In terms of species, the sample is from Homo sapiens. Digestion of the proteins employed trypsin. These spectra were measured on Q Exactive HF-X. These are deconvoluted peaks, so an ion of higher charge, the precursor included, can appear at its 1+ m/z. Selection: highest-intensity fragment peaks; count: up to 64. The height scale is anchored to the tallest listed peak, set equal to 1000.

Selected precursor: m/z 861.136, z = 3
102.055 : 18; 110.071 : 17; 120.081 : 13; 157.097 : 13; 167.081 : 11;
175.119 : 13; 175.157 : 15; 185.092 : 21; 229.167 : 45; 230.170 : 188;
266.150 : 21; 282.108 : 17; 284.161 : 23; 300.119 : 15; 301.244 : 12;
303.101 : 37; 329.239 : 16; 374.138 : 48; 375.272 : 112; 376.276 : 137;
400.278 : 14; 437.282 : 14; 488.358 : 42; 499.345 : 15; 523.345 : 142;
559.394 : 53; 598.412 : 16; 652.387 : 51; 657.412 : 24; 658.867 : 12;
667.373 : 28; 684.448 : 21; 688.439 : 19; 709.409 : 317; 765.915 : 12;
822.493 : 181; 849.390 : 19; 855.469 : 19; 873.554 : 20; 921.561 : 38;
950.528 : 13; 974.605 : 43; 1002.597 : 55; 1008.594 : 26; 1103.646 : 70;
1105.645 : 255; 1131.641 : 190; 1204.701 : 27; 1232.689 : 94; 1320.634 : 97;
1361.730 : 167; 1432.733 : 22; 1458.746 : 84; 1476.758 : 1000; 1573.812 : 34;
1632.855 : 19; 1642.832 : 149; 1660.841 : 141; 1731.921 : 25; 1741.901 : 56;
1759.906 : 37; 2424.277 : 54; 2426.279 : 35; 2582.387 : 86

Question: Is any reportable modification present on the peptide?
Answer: Yes, list a TMT 6/10/11-plex tag on the N-terminus, a TMT 6/10/11-plex tag on K2 and a TMT 6/10/11-plex tag on K17.

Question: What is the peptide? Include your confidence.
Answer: [TMT6plex]-GK[TMT6plex]TQEETEDPSVIGEFK[TMT6plex]
Match probability: 99%

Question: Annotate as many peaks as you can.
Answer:
- 102.055: imm E
- 120.081: imm F
- 157.097: internal PS-28
- 167.081: internal PS-18
- 185.092: internal PS
- 230.170: intact tag
- 266.150: internal PSV-18
- 282.108: internal DPS-18
- 284.161: internal PSV
- 300.119: internal DPS
- 376.276: y1
- 437.282: b4^2
- 523.345: y2
- 652.387: y3
- 709.409: y4
- 822.493: y5
- 855.469: precursor-17^3
- 873.554: b4
- 921.561: y6
- 974.605: a5
- 1002.597: b5
- 1008.594: y7
- 1103.646: a6
- 1105.645: y8
- 1131.641: b6
- 1204.701: a7
- 1232.689: b7
- 1361.730: b8
- 1458.746: b9-18
- 1476.758: b9
- 1573.812: b10
- 1632.855: a11
- 1642.832: b11-18
- 1660.841: b11
- 1731.921: a12
- 1741.901: b12-18
- 1759.906: b12

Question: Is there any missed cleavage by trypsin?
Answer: Missed cleavages: 1; C-terminal to K2.

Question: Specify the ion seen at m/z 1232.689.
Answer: The identity of the m/z 1232.689 peak is b7: the first 7 residues (GKTQEET), charge 1+.